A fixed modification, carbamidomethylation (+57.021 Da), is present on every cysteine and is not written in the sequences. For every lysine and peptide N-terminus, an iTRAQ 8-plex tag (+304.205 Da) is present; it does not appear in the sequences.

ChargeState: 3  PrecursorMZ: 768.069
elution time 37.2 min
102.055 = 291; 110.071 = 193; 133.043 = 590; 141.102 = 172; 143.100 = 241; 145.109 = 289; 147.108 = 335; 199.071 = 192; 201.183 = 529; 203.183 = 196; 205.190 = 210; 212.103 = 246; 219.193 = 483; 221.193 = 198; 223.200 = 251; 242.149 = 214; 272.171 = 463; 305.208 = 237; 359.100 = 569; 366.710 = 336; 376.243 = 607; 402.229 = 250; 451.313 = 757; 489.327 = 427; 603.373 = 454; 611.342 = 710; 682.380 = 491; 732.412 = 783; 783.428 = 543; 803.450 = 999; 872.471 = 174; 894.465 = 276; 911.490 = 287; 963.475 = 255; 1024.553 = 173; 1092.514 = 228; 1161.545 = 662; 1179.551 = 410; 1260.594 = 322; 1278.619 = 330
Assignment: ALNEACESVIQTACK
Estimated confidence: very high
Lower-ranked matches: none
Bond coverage: 14 of 14
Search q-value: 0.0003
Peak assignments: Imm-E = 102.055 | Imm-C(cam) = 133.043 | internal IQ = 242.149 | tag ion = 305.208 | b1 = 376.243 | y1 = 451.313 | b2 = 489.327 | b3 = 603.373 | y2 = 611.342 | y3 = 682.380 | b4 = 732.412 | y4 = 783.428 | b5 = 803.450 | y5-NH3 = 894.465 | y5 = 911.490 | b6 = 963.475 | y6 = 1024.553 | b7 = 1092.514 | b8-H2O = 1161.545 | b8 = 1179.551 | b9-H2O = 1260.594 | b9 = 1278.619

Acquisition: Digestion enzyme: trypsin. Instrument of acquisition: Q Exactive.